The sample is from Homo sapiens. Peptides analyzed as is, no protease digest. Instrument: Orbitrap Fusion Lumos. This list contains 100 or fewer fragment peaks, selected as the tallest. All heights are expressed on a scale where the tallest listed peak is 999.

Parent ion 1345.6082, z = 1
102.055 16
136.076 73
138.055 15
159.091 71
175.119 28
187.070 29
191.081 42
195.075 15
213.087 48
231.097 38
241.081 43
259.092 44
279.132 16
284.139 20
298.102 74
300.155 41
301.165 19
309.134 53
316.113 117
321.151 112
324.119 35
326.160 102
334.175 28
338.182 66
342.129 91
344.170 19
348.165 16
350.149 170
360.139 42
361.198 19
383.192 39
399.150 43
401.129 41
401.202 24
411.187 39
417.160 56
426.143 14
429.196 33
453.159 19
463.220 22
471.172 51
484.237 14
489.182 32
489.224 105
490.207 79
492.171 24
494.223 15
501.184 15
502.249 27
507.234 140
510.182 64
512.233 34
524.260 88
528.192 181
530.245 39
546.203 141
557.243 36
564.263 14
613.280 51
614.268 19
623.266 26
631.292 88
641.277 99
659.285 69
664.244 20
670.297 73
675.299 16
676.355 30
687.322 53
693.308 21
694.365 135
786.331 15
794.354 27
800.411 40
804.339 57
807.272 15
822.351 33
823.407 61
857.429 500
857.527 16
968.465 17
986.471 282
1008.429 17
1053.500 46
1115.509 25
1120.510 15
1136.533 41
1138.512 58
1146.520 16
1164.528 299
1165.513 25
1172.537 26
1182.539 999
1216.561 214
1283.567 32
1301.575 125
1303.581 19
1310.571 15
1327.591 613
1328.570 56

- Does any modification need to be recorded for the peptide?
  The answer is no.

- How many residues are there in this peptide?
  The peptide has 10 residues.

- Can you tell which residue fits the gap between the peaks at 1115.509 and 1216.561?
  Difference 101.052, in line with threonine (T) (residue mass 101.048).

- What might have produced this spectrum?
  ETEEGIYWRY
Certainty: 99%

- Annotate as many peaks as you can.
  a1 (102.06); imm Y (136.08); imm W (159.09); int. EG (187.07); b2 (231.10); int. EE-18 (241.08); int. EE (259.09); int. EEG-18 (298.10); int. EGI (300.16); int. EEG (316.11); int. GIY (334.18); y2 (338.18); int. YW (350.15); b3 (360.14); int. TEEG (417.16); int. EEGI (429.20); int. EGIY (463.22); b4 (489.18); y3 (524.26); b5-18 (528.19); b5 (546.20); a6 (631.29); b6-18 (641.28); b6 (659.29); y4 (687.32); a7 (794.35); y5 (800.41); b7-18 (804.34); b7 (822.35); y6 (857.43); y7-18 (968.47); y7 (986.47); b8 (1008.43); y8 (1115.51); a9 (1136.53); b9-18 (1146.52); b9 (1164.53); y9 (1216.56); p-18 (1327.59); p-17 (1328.57)